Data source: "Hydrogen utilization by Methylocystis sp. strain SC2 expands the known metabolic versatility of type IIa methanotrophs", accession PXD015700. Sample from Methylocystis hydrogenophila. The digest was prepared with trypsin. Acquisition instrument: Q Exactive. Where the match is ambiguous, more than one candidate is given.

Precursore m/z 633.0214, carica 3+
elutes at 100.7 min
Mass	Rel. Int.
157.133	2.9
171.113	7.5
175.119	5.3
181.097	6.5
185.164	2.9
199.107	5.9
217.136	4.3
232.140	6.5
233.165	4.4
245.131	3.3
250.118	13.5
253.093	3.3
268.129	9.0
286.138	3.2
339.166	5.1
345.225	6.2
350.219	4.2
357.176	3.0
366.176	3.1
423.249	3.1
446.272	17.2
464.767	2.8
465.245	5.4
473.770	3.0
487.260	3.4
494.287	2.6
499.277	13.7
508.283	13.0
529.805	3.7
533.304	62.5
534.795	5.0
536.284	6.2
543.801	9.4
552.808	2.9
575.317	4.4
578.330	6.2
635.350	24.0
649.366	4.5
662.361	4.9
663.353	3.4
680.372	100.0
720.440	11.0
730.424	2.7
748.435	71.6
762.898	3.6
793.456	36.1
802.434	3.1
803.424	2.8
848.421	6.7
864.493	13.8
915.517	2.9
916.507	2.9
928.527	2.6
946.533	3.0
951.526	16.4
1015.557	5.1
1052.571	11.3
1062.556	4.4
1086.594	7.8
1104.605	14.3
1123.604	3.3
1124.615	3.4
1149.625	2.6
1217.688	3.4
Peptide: VLHDLGLPTSALFSTLGR
Match confidence: confident
Close rivals: nothing close
Molecular formula: C86H141N23O25
Monoisotopic mass: 1896.0469 Da
Error: -2.4 ppm
Explained intensity: 81%
Measured neutral mass: 1896.042 Da
Interpreted peaks: 175.119 [y1 +R]; 232.140 [y2 +G]; 345.225 [y3 +L]; 446.272 [y4 +T]; 533.304 [y5 +S]; 680.372 [y6 +F]; 793.456 [y7 +L]; 864.493 [y8 +A]; 951.526 [y9 +S]; 1052.571 [y10 +T]; 1149.625 [y11 +P]; 575.317 [y11²⁺]; 350.219 [b3 +VLH]; 465.245 [b4 +D]; 578.330 [b5 +L]; 635.350 [b6 +G]; 748.435 [b7 +L]; 423.249 [b8²⁺ +P]; 946.533 [b9 +T]; 473.770 [b9²⁺]; 1104.605 [b11 +SA]; 552.808 [b11²⁺]; 1217.688 [b12 +L]; 662.361 [y6-H2O]; 730.424 [b7-H2O]; 928.527 [b9-H2O]; 464.767 [b9-H2O²⁺]; 1015.557 [b10-H2O]; 508.283 [b10-H2O²⁺]; 1086.594 [b11-H2O]; 543.801 [b11-H2O²⁺]; 185.164 [a2]; 720.440 [a7]; 171.113 [int LG]; 181.097 [int PT-H2O]; 199.107 [int PT]; 253.093 [int HD]; 286.138 [int DLG]; 357.176 [int PTSA]; 366.176 [int LHD]